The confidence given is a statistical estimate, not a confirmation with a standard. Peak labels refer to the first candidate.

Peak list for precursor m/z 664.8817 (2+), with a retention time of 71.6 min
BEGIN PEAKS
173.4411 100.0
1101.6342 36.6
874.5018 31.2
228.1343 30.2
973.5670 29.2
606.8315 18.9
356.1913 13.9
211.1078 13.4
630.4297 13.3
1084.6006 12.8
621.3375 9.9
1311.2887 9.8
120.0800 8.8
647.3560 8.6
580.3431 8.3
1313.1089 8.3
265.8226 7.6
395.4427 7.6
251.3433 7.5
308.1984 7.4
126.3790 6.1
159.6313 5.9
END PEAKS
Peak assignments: y5 = 630.4297 | y7 = 874.5018 | y8 = 973.5670 | y9 = 1101.6342 | b2 = 228.1343 | b3 = 356.1913 | y9-NH3 = 1084.6006 | y10-NH3^2+ = 606.8315 | b2-NH3 = 211.1078
Best candidate: VQQVEDLLTKR [very likely]
Theoretical neutral mass: 1327.7460 Da
Precursor error: +2.2 ppm
Intensity explained: 50%
Bonds covered: 4 of 10
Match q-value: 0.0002
Taxon: Mus musculus
Precursor neutral mass: 1327.749 Da

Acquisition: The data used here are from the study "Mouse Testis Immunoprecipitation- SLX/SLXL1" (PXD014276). Species: Mus musculus. Experimental condition: material: testis lysate; treatment: SLX/SLXL1 antibody immunoprecipitation. Protein cleavage by trypsin. For these spectra the fragmentation method was HCD.